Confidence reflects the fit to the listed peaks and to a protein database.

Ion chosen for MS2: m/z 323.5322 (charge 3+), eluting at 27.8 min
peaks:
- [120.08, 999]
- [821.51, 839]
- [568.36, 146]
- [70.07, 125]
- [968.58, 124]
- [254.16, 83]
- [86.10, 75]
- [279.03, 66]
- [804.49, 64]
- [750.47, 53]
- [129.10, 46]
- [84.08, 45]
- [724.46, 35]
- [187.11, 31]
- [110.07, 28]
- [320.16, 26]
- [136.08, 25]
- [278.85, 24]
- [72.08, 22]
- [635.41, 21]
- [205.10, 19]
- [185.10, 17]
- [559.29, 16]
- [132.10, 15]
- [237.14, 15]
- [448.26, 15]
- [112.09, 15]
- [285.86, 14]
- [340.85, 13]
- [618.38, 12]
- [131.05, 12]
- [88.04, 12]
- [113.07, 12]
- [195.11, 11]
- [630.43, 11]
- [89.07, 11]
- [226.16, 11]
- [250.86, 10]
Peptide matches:
  FPRPKRPA	firm
Mods: none
Formula: C45H73N15O9
Calculated mass: 967.5716 Da
Precursor mass error: +3.3 ppm
Matched intensity: 81%
Cleavages seen: 4 of 7
Organism: Homo sapiens
Neutral mass: 967.575 Da
Order not fixed by the main ion series: P4-R6, P7-A8
Fragment annotation:
  120.08 F immonium
  821.51 y7
  568.36 y5
  70.07 P immonium
  968.58 precursor
  254.16 int PR
  804.49 y7-NH3
  84.08 K-NH3 immonium
  724.46 y6
  187.11 y2
  635.41 int PRPKR
  112.09 R-NH3 immonium
  226.16 int PK

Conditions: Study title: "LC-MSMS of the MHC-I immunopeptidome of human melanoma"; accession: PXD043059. The biological material was derived from Homo sapiens. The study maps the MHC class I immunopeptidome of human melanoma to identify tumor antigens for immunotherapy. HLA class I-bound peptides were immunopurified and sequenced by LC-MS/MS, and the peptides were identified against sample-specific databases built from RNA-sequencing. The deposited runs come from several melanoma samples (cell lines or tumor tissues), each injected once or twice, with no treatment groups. The sample: extract: MHC class I immunoprecipitated peptides. Protease: none. Analysis was carried out on orbitrap.